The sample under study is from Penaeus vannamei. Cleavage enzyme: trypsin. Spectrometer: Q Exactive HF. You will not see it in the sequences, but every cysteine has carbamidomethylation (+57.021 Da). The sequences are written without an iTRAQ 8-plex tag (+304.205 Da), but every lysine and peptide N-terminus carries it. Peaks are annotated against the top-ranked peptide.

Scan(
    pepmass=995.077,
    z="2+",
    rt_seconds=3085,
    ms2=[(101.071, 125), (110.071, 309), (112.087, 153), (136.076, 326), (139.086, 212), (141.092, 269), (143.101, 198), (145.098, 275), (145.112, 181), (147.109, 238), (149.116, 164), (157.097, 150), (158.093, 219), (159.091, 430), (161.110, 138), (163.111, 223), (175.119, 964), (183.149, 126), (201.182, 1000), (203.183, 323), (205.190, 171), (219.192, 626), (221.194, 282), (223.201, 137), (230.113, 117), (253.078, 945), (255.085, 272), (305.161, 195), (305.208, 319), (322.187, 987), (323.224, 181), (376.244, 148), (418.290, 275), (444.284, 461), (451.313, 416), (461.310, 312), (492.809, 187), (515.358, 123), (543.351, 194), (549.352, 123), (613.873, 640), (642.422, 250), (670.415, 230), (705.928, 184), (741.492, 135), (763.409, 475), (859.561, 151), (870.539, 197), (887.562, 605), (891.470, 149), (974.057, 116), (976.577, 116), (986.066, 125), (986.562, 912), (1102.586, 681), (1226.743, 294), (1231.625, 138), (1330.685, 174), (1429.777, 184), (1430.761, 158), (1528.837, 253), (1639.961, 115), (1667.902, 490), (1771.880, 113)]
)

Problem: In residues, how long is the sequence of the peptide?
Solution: Number of residues: 14.

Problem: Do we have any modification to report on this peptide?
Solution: None.

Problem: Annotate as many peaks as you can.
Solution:
y1 +R: 175.119
y2 +F: 322.187
y6: 763.409
y9 +PLE: 1102.586
y10 +E: 1231.625
y11 +V: 1330.685
y12 +V: 1429.777
y13 +V: 1528.837
b1 +R: 461.310
b5: 887.562
b7 2+ +PL: 549.352
b8 +E: 1226.743
b8 2+: 613.873
b9 2+ +L: 670.415
b10 2+ +A: 705.928
y1-NH3: 158.093
y2-NH3: 305.161
b2-NH3: 543.351
b3-NH3: 642.422
b4-NH3: 741.492
b5-NH3: 870.539
a5: 859.561
precursor-H2O 2+: 986.066
precursor-NH3 2+: 986.562
imm(Q): 101.071
imm(R-NH3): 112.087

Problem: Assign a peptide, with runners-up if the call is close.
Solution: RVVVEPLELAQEFR
P(correct): 0.99

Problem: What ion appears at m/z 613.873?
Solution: The ion observed at m/z 613.873 is b8 2+. It represents the first 8 residues (RVVVEPLE), charge 2+.